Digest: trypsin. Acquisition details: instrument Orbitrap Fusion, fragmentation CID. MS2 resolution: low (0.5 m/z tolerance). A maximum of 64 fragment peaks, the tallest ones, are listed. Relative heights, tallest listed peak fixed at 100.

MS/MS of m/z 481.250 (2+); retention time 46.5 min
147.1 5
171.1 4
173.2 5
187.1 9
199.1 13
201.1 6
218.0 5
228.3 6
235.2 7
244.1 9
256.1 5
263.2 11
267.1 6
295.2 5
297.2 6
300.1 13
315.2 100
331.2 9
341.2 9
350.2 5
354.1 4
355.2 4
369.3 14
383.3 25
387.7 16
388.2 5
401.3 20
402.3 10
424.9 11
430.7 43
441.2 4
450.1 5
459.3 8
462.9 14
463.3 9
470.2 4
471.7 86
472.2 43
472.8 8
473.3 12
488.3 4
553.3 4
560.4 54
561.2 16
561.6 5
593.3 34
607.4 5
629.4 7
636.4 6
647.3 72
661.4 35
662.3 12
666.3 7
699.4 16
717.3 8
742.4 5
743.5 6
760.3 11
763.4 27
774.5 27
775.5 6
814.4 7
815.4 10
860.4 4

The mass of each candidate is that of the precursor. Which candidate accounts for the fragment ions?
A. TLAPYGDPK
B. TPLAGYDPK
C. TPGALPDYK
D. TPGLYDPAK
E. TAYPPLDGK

Answer: D
In terms of matched b and y ions, the counts are 6 for A, 8 for B, 9 for C, 14 for D and 5 for E.

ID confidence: 99%
Marked peaks: 147.1 is y1, 171.1 is a2, 199.1 is b2, 201.1 is y2-NH3, 228.3 is a3, 256.1 is b3, 315.2 is y3, 341.2 is a4, 369.3 is b4, 430.7 is y8^2, 472.2 is precursor-H2O^2, 593.3 is y5, 629.4 is b6-H2O, 647.3 is b6, 763.4 is y7, 815.4 is b8, 860.4 is y8